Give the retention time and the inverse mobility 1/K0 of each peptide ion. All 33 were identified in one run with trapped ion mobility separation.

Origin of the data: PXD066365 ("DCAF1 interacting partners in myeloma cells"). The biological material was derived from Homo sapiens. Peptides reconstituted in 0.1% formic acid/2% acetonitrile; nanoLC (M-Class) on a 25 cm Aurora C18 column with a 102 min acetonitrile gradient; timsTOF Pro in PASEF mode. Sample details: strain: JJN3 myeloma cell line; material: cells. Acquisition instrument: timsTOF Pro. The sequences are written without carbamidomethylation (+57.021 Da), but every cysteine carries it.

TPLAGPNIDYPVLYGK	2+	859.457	90.9	1.086
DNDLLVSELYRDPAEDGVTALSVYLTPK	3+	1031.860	111.9	1.098
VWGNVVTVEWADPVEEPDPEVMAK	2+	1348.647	104.3	1.345
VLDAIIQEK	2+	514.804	60.5	0.852
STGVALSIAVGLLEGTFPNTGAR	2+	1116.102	114.6	1.245
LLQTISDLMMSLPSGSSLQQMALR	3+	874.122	113.2	1.116
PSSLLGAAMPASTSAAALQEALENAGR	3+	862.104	106.8	1.088
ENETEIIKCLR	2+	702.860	118.4	1.012
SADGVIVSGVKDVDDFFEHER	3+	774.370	100.0	1.002
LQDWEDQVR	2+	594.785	56.7	0.874
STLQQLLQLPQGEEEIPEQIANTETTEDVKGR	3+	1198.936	103.5	1.096
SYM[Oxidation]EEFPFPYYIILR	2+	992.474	111.7	1.158
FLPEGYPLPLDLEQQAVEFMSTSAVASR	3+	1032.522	118.4	1.186
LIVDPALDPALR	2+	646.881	89.0	0.926
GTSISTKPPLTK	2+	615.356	38.8	0.938
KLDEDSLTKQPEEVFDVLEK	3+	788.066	91.8	0.934
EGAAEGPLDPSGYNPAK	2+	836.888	63.0	1.020
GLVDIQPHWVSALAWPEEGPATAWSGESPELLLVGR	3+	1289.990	114.0	1.180
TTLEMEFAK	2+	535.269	63.7	0.845
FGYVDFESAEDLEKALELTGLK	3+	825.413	112.4	1.044
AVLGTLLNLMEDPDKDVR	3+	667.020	104.2	0.951
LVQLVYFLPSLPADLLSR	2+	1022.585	117.1	1.218
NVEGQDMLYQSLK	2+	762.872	73.0	1.002
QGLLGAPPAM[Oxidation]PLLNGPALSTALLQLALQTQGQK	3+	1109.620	116.9	1.280
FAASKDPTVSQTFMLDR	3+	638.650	71.9	0.833
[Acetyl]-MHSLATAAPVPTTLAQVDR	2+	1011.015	91.1	1.178
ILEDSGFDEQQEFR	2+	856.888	74.0	1.033
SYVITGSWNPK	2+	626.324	67.2	0.908
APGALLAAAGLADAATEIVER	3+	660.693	110.7	0.953
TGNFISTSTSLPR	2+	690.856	66.2	0.959
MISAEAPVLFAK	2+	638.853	82.5	0.935
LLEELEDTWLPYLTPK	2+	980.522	112.7	1.164
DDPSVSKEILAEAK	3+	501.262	63.7	0.768